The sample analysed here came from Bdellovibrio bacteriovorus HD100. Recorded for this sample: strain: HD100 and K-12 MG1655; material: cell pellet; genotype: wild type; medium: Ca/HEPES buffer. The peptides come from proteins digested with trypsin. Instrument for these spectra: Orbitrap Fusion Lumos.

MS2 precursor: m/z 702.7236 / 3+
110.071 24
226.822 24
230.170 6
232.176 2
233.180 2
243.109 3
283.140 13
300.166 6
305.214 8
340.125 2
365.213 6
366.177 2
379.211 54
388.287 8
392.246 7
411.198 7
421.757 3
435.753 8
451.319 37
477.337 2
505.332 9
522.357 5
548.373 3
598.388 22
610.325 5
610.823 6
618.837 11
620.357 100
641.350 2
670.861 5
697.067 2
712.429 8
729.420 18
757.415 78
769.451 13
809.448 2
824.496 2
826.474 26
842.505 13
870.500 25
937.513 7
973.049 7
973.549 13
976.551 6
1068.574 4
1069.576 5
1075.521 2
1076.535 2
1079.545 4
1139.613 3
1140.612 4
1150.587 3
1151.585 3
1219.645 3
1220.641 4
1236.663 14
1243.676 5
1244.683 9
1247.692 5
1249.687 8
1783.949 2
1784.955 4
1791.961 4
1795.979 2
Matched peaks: 451.319 y1; 598.388 y2; 712.429 y3; 769.451 y4; 826.474 y5; 1068.574 y7; 1139.613 y8; 1236.663 y9; 618.837 y9++; 392.246 b1; 505.332 b2; 620.357 b3; 757.415 b4; 379.211 b4++; 870.500 b5; 435.753 b5++; 809.448 y5-NH3; 937.513 y6-NH3; 1219.645 y9-NH3; 610.325 y9-NH3++; 477.337 a2; 729.420 a4; 842.505 a5; 243.109 NQ internal; 283.140 PAN internal; 366.177 IDH internal; 411.198 PANQ internal; 110.071 immonium H; 305.214 tag ion; 610.823 y9-NH3++ 13C; 1069.576 y7 13C; 1140.612 y8 13C; 1220.641 y9-NH3 13C
Best hit: [TMTpro]-SIDHIPANQGGNFK[TMTpro], 0.99
PTMs: a TMTpro tag on the N-terminus and a TMTpro tag on K14 | Elemental formula: C81[13C]14H150N22[15N]4O27 | Backbone bonds with an ion: 12 of 13 | From protein: Glutamate-1-semialdehyde 2,1-aminomutase (hemL, Q6MHT9) | Observed mass: 2105.149 Da | Order not shown by the fragments: N8-Q9